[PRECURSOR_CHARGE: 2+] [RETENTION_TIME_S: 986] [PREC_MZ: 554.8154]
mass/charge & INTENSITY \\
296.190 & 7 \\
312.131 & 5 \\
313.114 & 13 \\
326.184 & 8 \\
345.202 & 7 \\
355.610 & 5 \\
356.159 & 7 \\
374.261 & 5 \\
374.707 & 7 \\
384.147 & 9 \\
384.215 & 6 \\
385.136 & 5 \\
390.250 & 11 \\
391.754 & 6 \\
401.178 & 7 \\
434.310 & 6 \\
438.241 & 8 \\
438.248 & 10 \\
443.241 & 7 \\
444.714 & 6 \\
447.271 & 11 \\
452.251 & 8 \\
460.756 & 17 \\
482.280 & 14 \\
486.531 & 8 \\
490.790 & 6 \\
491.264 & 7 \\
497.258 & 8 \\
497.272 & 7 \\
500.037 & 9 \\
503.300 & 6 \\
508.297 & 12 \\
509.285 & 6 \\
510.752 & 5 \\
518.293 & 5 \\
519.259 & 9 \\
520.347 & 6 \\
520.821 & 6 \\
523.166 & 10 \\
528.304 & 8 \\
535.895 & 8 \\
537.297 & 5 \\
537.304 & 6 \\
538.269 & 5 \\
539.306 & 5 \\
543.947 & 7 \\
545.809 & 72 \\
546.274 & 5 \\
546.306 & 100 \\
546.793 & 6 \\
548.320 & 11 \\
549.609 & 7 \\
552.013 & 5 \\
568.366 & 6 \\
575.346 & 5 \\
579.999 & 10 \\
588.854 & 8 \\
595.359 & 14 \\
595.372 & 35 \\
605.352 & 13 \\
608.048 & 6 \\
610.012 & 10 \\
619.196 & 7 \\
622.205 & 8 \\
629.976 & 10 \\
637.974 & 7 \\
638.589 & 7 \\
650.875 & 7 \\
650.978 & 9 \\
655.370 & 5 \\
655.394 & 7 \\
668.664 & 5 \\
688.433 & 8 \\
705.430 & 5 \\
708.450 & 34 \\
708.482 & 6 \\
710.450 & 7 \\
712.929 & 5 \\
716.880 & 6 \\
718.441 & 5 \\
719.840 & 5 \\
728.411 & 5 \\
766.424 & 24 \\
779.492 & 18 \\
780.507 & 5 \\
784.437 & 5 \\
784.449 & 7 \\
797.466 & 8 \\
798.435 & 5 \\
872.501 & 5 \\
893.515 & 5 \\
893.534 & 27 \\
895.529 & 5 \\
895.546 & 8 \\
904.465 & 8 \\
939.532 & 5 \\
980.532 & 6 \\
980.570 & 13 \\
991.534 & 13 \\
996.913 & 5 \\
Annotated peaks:
326.184  y3 +HLG
482.280  y4 +R
595.372  y5 +L
708.450  y6 +I
779.492  y7 +A
390.250  y7++
893.534  y8 +N
447.271  y8++
980.570  y9 +S
490.790  y9++
401.178  b4
460.756  b8++
312.131  b3-H2O
313.114  b3-NH3
384.147  b4-NH3
766.424  b7-NH3
452.251  b8-NH3++
508.297  b9-H2O++
545.809  prec-H2O++
546.306  prec-NH3++
Leading candidate: QSNAILRHLG - 99%
Matched intensity: 45% | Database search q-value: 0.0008 | Measured neutral mass: 1107.616 Da | Order not shown by the fragments: L9-G10

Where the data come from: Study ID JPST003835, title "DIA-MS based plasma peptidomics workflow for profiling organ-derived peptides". Source species: Mus musculus. Sample conditions: material: liver; extract: endogenous peptide extract. Digestion enzyme: none used. Acquired on timsTOF HT.